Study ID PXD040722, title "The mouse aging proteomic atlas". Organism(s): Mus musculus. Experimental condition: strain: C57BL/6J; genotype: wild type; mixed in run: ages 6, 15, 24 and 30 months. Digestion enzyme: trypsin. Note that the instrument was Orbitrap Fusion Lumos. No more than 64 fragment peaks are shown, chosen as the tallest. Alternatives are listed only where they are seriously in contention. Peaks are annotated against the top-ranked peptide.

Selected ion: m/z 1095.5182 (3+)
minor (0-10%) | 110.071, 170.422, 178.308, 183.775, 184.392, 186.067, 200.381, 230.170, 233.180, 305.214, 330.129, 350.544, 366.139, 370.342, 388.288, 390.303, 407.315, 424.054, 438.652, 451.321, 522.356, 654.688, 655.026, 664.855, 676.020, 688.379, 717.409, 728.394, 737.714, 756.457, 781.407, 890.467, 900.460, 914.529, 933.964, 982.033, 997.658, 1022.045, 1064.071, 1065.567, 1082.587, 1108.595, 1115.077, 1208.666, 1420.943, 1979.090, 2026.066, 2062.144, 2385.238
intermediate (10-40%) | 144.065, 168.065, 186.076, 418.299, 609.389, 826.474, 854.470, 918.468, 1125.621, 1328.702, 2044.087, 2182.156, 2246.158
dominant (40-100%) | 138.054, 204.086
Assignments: y1 at 451.321, y2 at 522.356, y3 at 609.389, y4 at 756.457, y6 at 914.529, y8 at 1125.621, b1 at 418.299, b4 at 781.407, b5 at 918.468, y8-NH3 at 1108.595, b4-CH4SO at 717.409, b5-CH4SO at 854.470, b5-H2O at 900.460, b7-CH4SO at 1065.567, a1 at 390.303, a5 at 890.467, ox HexNAc fragment at 138.054, ox HexNAc fragment at 144.065, ox HexNAc-2H2O at 168.065, ox HexNAc-H2O at 186.076, ox HexNAc at 204.086, ox HexHexNAc at 366.139, Y0²⁺ at 1022.045, Y1 at 2246.158, imm(H) at 110.071, intact tag at 305.214
Candidates:
1. [+304.2071]-IM[+15.9949]ESHPNGTFSAK[+304.2071] carrying about 1241 Da of N-glycan of unsettled composition, probability 90%
Measured neutral mass: 3283.533 Da